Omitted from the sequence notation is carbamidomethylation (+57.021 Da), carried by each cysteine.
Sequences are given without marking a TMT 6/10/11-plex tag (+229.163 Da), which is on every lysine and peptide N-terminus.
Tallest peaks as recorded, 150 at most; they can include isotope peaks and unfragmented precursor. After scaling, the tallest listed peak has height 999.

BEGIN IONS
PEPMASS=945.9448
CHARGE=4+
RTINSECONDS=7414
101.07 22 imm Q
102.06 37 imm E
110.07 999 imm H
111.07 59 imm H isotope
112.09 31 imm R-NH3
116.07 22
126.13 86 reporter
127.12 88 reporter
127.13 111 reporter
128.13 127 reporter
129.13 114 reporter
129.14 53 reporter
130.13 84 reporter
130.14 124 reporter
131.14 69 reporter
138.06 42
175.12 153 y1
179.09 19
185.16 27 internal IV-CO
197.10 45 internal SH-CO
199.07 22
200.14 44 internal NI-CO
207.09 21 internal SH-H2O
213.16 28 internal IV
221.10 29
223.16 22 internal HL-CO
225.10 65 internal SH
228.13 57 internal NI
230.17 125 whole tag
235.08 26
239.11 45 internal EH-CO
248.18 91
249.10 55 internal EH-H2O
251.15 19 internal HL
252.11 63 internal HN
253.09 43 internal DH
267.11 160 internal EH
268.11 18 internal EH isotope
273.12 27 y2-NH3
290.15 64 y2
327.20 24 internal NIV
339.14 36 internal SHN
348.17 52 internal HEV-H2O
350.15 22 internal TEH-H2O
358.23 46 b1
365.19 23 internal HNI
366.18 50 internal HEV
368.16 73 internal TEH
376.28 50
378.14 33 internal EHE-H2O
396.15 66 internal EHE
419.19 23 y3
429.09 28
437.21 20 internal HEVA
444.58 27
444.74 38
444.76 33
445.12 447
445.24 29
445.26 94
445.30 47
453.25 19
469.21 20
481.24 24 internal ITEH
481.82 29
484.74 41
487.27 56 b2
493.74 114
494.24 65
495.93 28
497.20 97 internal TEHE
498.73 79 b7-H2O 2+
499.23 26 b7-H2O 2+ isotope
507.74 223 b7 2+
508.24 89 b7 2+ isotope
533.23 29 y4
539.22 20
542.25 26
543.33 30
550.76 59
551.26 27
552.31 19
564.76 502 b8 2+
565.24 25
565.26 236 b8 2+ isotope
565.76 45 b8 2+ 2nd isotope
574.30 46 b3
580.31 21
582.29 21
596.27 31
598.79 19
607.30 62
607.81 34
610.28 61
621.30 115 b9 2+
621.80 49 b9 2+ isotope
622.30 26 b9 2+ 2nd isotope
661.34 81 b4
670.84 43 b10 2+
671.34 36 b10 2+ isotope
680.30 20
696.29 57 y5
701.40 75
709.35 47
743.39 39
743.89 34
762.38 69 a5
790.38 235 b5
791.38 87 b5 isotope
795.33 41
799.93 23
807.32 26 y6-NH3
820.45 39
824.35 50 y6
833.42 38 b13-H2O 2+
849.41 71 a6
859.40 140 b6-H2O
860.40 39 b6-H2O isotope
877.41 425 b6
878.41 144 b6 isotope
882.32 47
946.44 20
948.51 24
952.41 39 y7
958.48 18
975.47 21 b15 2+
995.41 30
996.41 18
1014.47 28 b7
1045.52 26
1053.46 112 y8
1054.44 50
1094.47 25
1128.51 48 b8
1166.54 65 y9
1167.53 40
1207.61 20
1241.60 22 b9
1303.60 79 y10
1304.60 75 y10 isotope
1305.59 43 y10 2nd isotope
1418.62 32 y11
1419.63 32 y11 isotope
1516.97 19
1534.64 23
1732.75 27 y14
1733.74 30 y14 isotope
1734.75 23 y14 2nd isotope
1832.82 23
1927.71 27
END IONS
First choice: QESSESHNIVITEHEVAQDDHLTQQYNEDR
Match confidence: 99%
Elemental formula: C154[13C]4H243N46[15N]O61
Calculated mass: 3779.7462 Da
Precursor error: +1.0 ppm
Share of listed intensity explained: 74%
Bonds covered: 23 of 29
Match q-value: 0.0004
Source protein: Semenogelin-2 (SEMG2, Q02383)
Protein positions: 548-577
Observed mass: 3779.750 Da

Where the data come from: The sample analysed here came from Homo sapiens. Peptides were generated by digestion with trypsin. Acquisition details: instrument LTQ Orbitrap Velos, fragmentation HCD.